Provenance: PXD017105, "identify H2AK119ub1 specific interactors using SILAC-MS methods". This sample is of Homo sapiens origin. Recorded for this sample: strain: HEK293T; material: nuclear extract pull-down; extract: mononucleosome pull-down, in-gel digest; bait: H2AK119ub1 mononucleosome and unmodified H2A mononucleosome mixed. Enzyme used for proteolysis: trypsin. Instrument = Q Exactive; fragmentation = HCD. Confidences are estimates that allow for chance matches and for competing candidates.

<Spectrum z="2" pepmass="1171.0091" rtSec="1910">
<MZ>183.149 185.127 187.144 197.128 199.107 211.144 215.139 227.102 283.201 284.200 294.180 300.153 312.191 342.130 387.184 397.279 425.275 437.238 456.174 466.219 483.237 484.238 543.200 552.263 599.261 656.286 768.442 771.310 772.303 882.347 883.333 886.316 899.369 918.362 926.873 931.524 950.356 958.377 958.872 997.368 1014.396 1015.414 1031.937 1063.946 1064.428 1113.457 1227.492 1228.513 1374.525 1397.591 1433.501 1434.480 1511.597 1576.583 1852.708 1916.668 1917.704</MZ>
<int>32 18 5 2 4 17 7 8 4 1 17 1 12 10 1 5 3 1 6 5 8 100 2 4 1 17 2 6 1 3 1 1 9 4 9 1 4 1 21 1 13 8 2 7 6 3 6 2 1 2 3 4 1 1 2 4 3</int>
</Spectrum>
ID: LTPLPEDNSM[Oxidation]NVDQDGDPSDR[Label:13C(6)15N(4)] (99%)
Mods: oxidation on M10 and a heavy SILAC label on R21
Precursor error: -0.6 ppm
Explained intensity: 85%
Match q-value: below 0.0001
Protein match: DNA-dependent protein kinase catalytic subunit (PRKDC, P78527)
Annotation: 183.149 [PL-CO internal] | 185.127 [y1] | 187.144 [a2] | 197.128 [b2-H2O] | 199.107 [TP internal] | 211.144 [PL internal] | 215.139 [b2] | 227.102 [PE internal] | 284.200 [a3] | 294.180 [b3-H2O] | 300.153 [y2] | 312.191 [b3] | 342.130 [PED internal] | 387.184 [y3] | 397.279 [a4] | 425.275 [b4] | 437.238 [PLPE internal] | 456.174 [PEDN internal] | 484.238 [y4] | 543.200 [PEDNS internal] | 552.263 [PLPED internal] | 599.261 [y5] | 656.286 [y6] | 771.310 [y7] | 882.347 [y8-NH3] | 899.369 [y8] | 926.873 [y17-CH4SO++] | 950.356 [y17-NH3++] | 958.872 [y17++] | 997.368 [y9-NH3] | 1014.396 [y9] | 1015.414 [y18++] | 1031.937 [y19-CH4SO++] | 1063.946 [y19++] | 1113.457 [y10]